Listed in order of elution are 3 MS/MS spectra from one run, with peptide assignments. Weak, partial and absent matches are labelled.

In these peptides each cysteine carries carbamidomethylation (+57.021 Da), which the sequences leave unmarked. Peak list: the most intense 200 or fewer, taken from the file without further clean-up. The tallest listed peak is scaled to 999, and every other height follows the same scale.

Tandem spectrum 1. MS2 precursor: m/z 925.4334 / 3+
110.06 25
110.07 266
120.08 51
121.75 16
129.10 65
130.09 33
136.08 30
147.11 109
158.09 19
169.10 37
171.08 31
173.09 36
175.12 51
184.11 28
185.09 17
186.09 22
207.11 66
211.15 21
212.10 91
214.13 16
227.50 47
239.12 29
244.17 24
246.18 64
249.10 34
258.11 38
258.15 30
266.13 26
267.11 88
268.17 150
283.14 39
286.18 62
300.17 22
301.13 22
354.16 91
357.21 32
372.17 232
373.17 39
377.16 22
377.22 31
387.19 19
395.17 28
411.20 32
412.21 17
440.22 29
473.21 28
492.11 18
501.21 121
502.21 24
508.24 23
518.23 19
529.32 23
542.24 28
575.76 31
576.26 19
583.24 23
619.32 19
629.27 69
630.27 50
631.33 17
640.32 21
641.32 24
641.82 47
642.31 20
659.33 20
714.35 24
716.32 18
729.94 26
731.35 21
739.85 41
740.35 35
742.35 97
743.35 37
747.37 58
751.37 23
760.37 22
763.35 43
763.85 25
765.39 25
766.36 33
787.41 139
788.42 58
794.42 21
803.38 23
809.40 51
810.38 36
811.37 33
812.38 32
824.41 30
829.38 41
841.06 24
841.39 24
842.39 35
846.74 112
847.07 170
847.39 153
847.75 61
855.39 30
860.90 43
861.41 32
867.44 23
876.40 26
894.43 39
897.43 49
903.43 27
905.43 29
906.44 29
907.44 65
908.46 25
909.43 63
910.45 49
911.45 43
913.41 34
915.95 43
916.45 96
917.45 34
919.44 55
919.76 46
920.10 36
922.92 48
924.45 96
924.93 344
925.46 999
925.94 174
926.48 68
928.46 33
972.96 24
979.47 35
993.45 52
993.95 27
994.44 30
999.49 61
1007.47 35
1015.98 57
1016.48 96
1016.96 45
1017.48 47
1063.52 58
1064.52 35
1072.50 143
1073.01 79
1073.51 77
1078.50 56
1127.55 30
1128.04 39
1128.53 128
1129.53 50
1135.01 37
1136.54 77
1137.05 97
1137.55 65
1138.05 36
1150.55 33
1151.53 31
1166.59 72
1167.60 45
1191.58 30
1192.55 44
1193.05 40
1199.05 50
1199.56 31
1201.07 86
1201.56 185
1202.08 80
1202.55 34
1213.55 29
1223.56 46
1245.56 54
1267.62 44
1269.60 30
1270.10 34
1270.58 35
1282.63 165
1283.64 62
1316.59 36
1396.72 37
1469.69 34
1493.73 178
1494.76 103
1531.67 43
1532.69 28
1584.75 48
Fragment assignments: no assignments
Suggested sequence: not identified

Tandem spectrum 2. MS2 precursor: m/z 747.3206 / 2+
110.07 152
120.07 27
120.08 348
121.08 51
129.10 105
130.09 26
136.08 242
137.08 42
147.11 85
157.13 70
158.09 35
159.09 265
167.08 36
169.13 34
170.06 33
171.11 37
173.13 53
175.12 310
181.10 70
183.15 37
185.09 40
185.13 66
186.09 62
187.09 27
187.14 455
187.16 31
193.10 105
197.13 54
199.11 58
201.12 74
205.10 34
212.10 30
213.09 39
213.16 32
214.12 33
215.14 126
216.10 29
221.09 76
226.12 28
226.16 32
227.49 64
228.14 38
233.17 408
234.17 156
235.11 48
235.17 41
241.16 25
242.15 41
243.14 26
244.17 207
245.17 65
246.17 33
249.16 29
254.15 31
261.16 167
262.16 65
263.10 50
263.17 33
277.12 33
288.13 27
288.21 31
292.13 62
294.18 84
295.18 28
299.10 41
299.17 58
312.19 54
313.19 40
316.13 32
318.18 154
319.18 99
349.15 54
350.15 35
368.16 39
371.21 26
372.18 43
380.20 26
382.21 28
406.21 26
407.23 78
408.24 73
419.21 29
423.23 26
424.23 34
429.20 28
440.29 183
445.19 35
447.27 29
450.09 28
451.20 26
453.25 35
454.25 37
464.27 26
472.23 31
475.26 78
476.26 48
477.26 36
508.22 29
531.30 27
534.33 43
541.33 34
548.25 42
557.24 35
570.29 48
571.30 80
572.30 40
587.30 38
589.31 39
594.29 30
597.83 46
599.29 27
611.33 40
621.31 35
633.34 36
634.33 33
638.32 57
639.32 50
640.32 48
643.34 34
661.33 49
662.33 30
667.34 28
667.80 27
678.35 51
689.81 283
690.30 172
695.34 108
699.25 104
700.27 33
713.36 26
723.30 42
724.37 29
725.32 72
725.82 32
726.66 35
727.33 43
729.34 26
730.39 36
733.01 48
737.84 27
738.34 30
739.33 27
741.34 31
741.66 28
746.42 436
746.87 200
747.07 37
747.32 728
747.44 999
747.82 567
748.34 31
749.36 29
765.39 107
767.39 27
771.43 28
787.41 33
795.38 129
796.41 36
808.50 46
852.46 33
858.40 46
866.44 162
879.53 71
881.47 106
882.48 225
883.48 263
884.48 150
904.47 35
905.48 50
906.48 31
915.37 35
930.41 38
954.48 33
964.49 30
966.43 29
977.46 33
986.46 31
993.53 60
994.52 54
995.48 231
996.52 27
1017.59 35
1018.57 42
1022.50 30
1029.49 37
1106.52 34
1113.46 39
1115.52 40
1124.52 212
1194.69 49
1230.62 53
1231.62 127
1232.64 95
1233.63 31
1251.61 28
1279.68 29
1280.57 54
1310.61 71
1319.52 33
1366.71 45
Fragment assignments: no assignments
Suggested sequence: no reliable match

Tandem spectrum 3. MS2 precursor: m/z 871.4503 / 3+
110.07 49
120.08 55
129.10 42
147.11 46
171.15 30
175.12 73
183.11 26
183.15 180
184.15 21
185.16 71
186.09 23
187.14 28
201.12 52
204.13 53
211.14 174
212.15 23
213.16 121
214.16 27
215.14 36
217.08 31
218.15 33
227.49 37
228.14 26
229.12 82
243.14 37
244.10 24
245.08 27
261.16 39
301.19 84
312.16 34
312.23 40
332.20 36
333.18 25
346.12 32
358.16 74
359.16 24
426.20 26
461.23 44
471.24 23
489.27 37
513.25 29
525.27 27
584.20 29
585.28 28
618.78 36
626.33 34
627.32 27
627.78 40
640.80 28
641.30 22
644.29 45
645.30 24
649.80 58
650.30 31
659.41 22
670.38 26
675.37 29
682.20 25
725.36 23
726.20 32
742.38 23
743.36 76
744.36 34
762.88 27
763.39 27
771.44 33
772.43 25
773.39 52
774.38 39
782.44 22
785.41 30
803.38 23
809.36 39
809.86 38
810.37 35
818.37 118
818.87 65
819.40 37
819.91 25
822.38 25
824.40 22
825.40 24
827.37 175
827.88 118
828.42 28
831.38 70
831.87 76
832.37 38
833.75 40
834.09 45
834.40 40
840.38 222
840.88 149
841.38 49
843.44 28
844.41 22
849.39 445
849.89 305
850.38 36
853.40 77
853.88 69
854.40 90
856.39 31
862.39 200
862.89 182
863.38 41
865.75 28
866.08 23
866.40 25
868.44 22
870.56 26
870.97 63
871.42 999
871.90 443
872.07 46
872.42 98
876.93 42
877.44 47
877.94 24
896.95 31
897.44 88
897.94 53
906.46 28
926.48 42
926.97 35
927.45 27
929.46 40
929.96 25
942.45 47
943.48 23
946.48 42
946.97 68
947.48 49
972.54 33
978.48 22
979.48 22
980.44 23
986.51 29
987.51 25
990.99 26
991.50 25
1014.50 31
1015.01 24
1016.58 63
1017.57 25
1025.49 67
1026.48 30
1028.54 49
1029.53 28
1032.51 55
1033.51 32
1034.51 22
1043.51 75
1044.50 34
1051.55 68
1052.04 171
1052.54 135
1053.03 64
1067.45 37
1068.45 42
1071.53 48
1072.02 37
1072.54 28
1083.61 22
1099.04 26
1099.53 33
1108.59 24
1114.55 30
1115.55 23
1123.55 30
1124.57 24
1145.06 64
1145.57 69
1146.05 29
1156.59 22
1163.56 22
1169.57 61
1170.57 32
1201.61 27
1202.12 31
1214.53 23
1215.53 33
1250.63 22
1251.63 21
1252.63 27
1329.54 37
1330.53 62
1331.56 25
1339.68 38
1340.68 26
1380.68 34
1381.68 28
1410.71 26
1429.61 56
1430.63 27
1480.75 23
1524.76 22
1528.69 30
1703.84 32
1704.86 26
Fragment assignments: 147.11 [y1]; 204.13 [y2]; 1028.54 [y10]; 906.46 [y17++]; 1014.50 [y19++]; 1071.53 [y20++]; 1145.06 [y21++]; 1201.61 [y22++]; 833.75 [y23+++]; 211.14 [b2]; 129.10 [y1-H2O]; 183.15 [a2]; 120.08 [Imm-F]; 184.15 [a2 13C]; 212.15 [b2 13C]; 834.09 [y23+++ 13C]; 1015.01 [y19++ 13C]; 1029.53 [y10 13C]; 1145.57 [y21++ 13C]; 1202.12 [y22++ 13C]
Suggested sequence: IPLFNTDVDNLEGRPPPVFASEGK
Certainty: strong
Likely co-fragmented peptide: KEEQEVQATLESEEVDLNAGLHGNWTLENAK, 4+, precursor 871.18. Ions: 218.15 [y2]; 332.20 [y3]; 644.29 [b5]; 675.37 [y6]; 743.36 [b6]; 871.42 [b7]; 942.45 [b8]; 1032.51 [y9]; 1156.59 [b10]; 1169.57 [y10]; 1339.68 [y12]; 1410.71 [y13]; 1524.76 [y14]

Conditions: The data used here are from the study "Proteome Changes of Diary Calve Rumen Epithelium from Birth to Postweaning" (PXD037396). Material from Bos taurus was analysed. Sample conditions: strain: Holstein; material: rumen epithelium. The proteins had been digested by trypsin. For these measurements the instrument was Q Exactive HF and fragmentation was done by HCD.